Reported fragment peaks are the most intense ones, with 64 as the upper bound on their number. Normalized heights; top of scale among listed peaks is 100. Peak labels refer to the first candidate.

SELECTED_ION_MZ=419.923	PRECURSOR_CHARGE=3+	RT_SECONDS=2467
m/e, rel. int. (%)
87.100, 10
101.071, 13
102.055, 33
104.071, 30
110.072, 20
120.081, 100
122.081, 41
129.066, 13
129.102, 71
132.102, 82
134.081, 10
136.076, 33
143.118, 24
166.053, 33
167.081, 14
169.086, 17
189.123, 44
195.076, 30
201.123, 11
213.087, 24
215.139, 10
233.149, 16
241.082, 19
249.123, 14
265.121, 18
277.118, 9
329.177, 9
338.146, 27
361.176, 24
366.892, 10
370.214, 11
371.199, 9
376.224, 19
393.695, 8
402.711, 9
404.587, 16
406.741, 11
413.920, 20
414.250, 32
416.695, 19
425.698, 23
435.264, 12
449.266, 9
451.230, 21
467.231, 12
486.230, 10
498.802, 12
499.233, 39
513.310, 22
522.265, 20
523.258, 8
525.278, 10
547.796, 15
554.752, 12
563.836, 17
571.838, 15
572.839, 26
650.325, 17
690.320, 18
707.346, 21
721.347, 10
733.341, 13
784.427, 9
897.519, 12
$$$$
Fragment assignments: 132.102 = y1 +L | 233.149 = y2 +T | 414.250 = b3 +REK | 784.427 = b6 +LQE | 897.519 = b7 +I | 449.266 = b7++ | 513.310 = b8++ +K | 563.836 = b9++ +T | 215.139 = y2-H2O | 413.920 = precursor-H2O+++ | 101.071 = immonium Q | 102.055 = immonium E
Putative peptide: REKLQEIKTL (prob. 99%)
Calculated mass: 1256.7452 Da | Explained intensity: 20% | Backbone bonds with an ion: 5 of 9 | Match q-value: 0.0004 | Source protein: Antigen peptide transporter 1 (TAP1, Q03518) | Location: 391-400 | Precursor neutral mass: 1256.747 Da

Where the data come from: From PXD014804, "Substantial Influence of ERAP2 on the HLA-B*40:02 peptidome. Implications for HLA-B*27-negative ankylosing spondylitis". In terms of species, the sample is from Homo sapiens. Sample details: strain: HMy2.C1R transfected with HLA-B*40:02; material: B lymphoblastoid cells; extract: HLA class I-bound peptides (W6/32 immunoaffinity, acid elution). The peptides were not produced by a protease digestion step. Instrument: Q Exactive; fragmentation: HCD.